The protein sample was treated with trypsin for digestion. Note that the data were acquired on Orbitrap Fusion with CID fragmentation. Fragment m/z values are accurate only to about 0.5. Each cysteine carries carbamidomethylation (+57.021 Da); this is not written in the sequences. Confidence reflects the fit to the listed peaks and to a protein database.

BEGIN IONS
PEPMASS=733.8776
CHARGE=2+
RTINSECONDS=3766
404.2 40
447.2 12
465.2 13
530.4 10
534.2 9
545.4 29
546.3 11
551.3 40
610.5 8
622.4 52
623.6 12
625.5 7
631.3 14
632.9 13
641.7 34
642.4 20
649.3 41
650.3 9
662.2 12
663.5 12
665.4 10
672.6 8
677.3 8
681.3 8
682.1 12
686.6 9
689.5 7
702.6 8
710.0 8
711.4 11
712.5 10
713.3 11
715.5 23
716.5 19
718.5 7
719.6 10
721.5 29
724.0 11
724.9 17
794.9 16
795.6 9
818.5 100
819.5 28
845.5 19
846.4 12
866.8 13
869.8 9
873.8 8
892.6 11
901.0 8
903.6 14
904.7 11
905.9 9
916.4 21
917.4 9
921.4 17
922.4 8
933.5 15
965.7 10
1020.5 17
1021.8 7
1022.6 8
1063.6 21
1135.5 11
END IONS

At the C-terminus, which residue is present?
Residue: arginine (R).

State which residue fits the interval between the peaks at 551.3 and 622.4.
They sit 71.1 apart, and that matches alanine (A) (residue mass 71.0).

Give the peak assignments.
404.2 y3, 551.3 y4, 622.4 y5, 721.5 y6, 818.5 y7, 933.5 y8, 1020.5 y9, 1135.5 y10, 641.7 y11^2, 677.3 y12^2, 447.2 b4, 534.2 b5, 649.3 b6, 845.5 b8, 916.4 b9, 1063.6 b10, 631.3 b6-H2O, 718.5 a7, 724.9 p-H2O^2, 650.3 b6 iso1, 819.5 y7 iso1, 846.4 b8 iso1, 917.4 b9 iso1

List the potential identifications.
LAFDSDPVAFTQR
Confidence: 0.99

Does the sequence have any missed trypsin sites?
The peptide contains none.

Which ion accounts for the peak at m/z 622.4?
m/z 622.4, ion y5, the last 5 residues (AFTQR), charge 1+.

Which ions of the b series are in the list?
b4, b5, b6, b8, b9 and b10.